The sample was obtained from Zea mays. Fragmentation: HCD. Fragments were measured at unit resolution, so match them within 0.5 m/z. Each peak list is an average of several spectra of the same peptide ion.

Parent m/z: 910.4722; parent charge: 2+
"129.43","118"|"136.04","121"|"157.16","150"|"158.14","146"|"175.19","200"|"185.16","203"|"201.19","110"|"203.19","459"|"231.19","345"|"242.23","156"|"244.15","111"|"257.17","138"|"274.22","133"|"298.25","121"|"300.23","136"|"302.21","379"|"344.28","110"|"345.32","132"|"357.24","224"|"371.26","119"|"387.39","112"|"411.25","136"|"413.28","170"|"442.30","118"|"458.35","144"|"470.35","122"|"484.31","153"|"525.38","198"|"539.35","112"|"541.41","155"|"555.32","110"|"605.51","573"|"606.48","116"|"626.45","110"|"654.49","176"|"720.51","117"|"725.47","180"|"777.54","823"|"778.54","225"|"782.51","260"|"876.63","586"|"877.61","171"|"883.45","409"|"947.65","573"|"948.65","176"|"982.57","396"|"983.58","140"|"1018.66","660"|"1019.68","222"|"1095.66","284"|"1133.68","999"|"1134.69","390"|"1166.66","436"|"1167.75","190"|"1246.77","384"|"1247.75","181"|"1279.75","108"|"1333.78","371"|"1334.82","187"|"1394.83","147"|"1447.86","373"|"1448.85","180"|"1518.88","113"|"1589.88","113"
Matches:
  MVAANSLDAAVGDFAIVR (0.99)
Modifications: none; Formula: C79H130N22O25S; Monoisotopic mass: 1818.9298 Da; Intensity explained: 63%; Bonds covered: 15 of 17; Residues whose order the peaks leave open: M1-V2, I16-V17
Identified fragments: 175.19 is y1; 387.39 is y3; 458.35 is y4; 605.51 is y5; 720.51 is y6; 777.54 is y7; 876.63 is y8; 947.65 is y9; 1018.66 is y10; 1133.68 is y11; 1246.77 is y12; 1333.78 is y13; 1447.86 is y14; 1518.88 is y15; 1589.88 is y16; 231.19 is b2; 302.21 is b3; 157.16 is y1-H2O; 257.17 is y2-NH3; 470.35 is b5-NH3; 203.19 is a2; 345.32 is a4; 274.22 is y2 or a3; 606.48 is y5 isotope; 778.54 is y7 isotope; 877.61 is y8 isotope; 948.65 is y9 isotope; 1019.68 is y10 isotope; 1134.69 is y11 isotope; 1247.75 is y12 isotope; 1334.82 is y13 isotope; 1448.85 is y14 isotope